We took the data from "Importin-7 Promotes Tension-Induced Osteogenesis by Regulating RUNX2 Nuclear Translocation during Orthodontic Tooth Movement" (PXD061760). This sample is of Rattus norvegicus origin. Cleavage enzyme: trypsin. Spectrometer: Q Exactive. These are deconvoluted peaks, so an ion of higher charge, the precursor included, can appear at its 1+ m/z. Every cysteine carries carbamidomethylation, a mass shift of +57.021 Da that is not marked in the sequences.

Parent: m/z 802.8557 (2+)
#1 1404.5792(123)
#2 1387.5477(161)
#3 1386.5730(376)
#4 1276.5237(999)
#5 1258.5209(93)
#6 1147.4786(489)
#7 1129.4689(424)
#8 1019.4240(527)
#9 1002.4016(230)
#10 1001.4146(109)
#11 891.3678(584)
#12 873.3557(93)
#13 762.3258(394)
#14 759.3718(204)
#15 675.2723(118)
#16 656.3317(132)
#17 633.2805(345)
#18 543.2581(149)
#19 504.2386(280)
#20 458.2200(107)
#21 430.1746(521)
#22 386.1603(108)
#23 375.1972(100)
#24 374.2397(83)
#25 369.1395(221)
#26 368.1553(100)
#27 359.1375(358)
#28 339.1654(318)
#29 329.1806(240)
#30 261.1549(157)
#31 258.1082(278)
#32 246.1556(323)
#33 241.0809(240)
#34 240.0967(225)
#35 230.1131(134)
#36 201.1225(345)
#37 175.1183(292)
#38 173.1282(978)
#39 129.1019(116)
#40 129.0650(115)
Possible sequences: {"SLQEQQEEEEEAR": 0.99}
PTMs: none
Formula: C63H101N19O30
Mass error: +0.4 ppm
Cleavages seen: 11 of 12
Measured neutral mass: 1603.697 Da
Labelled peaks:
175.1183: y1
246.1556: y2
375.1972: y3
504.2386: y4
633.2805: y5
762.3258: y6
891.3678: y7
1019.4240: y8
1147.4786: y9
1276.5237: y10
1404.5792: y11
201.1225: b2
329.1806: b3
458.2200: b4
873.3557: y7-H2O
1001.4146: y8-H2O
1002.4016: y8-NH3
1129.4689: y9-H2O
1258.5209: y10-H2O
1386.5730: y11-H2O
1387.5477: y11-NH3
173.1282: a2
230.1131: internal-QE-CO
240.0967: internal-QE-H2O
258.1082: internal-QE